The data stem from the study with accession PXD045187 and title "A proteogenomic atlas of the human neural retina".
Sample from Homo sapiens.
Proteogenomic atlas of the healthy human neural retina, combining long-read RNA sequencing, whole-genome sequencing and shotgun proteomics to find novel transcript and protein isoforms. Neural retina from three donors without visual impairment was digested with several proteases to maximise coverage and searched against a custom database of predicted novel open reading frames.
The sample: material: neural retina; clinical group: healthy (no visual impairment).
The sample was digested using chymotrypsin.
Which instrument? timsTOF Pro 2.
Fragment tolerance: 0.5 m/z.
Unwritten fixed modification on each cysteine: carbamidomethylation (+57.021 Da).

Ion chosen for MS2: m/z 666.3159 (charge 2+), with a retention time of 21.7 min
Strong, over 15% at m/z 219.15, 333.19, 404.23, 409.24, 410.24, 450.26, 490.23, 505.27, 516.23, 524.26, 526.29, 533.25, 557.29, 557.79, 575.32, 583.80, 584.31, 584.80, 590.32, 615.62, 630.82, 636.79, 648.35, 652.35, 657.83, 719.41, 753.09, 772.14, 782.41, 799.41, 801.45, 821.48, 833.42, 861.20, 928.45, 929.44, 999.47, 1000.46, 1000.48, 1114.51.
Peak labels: {"b2+": 219.15, "b3+": 333.19, "b4+": 404.23, "y3+": 409.24, "a5+": 505.27, "b5-NH3+": 516.23, "y4+": 524.26, "b9++": 526.29, "b5+": 533.25, "y9++": 557.29, "b10++": 583.80, "y10++": 630.82, "y5+": 652.35, "y6-NH3+": 782.41, "y6+": 799.41, "y7+": 928.45, "y8+": 999.47, "y8+ isotope": 1000.46}
Candidates:
1) AFNAEFKDKDF - very strong
PTMs: none
Formula: C62H86N14O19
Calculated monoisotopic mass: 1330.6194 Da
Mass error: -1.6 ppm
Intensity explained: 58%
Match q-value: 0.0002
Organism: Homo sapiens
Order not fixed by the main ion series: none